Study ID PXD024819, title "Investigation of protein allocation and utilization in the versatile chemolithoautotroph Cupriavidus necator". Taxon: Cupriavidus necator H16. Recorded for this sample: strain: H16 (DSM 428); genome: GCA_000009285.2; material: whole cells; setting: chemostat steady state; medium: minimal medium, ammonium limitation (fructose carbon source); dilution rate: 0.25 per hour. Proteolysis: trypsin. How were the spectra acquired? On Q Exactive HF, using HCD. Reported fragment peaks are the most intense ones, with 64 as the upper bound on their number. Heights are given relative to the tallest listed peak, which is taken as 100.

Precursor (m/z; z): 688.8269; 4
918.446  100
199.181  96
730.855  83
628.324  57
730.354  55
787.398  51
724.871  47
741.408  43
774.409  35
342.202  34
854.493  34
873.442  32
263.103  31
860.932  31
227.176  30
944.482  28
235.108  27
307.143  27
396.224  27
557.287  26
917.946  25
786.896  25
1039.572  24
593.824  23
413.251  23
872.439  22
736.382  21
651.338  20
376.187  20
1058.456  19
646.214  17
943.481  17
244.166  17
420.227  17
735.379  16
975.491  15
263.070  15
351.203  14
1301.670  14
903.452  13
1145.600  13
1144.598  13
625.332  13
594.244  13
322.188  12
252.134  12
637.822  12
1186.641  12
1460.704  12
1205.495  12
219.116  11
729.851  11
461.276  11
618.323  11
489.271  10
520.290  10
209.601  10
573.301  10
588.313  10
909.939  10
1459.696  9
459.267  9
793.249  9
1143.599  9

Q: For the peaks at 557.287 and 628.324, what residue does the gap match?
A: Subtraction gives 71.037, which matches the residue mass of alanine (A) (71.037).

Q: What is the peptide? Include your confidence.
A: KVGQPDC(+57.02)GTDM(+15.99)VFDFGQLIAHIC(+57.02)K
Confidence in the match: 0.99

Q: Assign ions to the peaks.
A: 307.143 = y2 | 322.188 = internal IAH | 413.251 = b4 | 420.227 = y3 | 520.290 = y9++ | 557.287 = y4 | 593.824 = y10++ | 594.244 = b11-H2O++ | 625.332 = b6 | 628.324 = y5 | 646.214 = internal PDC(+57.02)GTD | 651.338 = y11++ | 724.871 = y12++ | 741.408 = y6 | 774.409 = y13++ | 854.493 = y7 | 1039.572 = y9 | 1058.456 = b10 | 1186.641 = y10 | 1205.495 = b11 | 1301.670 = y11
Probably mixed in: LIDFLGEESLAHFEGVQR [z=3] - 227.176 = b2 | 342.202 = b3 | 459.267 = y4 | 489.271 = b4 | 588.313 = y5 | 735.379 = y6 | 872.439 = y7 | 943.481 = y8 | 1143.599 = y10